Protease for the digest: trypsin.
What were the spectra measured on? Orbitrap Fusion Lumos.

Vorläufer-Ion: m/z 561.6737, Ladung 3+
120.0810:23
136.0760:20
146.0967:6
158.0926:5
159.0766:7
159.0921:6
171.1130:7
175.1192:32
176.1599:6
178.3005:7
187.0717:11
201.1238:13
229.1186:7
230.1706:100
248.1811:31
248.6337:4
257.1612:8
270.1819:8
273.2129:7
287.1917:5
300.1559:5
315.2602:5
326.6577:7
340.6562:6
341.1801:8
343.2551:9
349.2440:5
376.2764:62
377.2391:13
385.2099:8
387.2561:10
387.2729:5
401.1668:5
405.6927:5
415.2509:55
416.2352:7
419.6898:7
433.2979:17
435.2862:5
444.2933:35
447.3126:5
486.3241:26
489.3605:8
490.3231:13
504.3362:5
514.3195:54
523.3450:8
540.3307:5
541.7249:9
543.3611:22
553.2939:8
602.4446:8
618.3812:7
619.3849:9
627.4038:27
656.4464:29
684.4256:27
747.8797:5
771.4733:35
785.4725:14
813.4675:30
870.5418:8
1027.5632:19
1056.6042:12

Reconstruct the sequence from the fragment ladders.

In neutral form, the 3+ precursor at m/z 561.6737 has a mass of 1681.999 Da.

With water plus a proton (19.018) as the starting point, the y ladder from the C-terminus reads:
y1 175.1192: +156.1014 = R
y3 387.2729: +212.1537 = a gap consistent with L/I + V
y4 444.2933: +57.0204 = G
y5 543.3611: +99.0678 = V
y6 656.4464: +113.0853 = L/I
y7 771.4733: +115.0269 = D
y8 870.5418: +99.0685 = V
y ion 1056.6042: +186.0624 = a gap consistent with W, or A + D, or E + G
From the last y ion to the intact peptide (MH+): 626.40 = a stretch that the mass alone does not identify

The b-ion series, read from the N-terminus, with a start of 1.007 (one proton):
b1 287.1917: +286.1844 = G with the terminal +229.16
b2 415.2509: +128.0592 = Q
b3 514.3195: +99.0686 = V
b4 627.4038: +113.0843 = L/I
b5 684.4256: +57.0218 = G
b6 813.4675: +129.0419 = E
b8 1027.5632: +214.0957 = a gap consistent with D + V

From these steps alone: [TMT6plex]-GQVLGEVDLVG(212.1537 Da)R. Leu and Ile weigh the same, so both are written L.

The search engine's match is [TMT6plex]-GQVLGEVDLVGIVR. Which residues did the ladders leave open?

IV accounts for the 212.1537 gap (calc. 212.152).
The peptide's calculated mass is 1681.993 Da.

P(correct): 0.99
What each peak is: 158.09 = y1-NH3; 159.08 = int(GE-CO); 171.11 = int(LG); 175.12 = y1; 187.07 = int(GE); 201.12 = int(EV-CO); 229.12 = int(EV); 230.17 = cleaved tag; 257.16 = y2-NH3; 270.18 = int(VLG); 287.19 = b1; 300.16 = int(LGE); 377.24 = y7-H2O 2+; 385.21 = int(DLVG); 387.26 = a2; 387.27 = y3; 401.17 = int(GEVD); 415.25 = b2; 444.29 = y4; 486.32 = a3; 514.32 = b3; 543.36 = y5; 627.40 = b4; 656.45 = y6; 684.43 = b5; 771.47 = y7; 785.47 = a6; 813.47 = b6; 870.54 = y8; 1027.56 = b8; 1056.60 = y10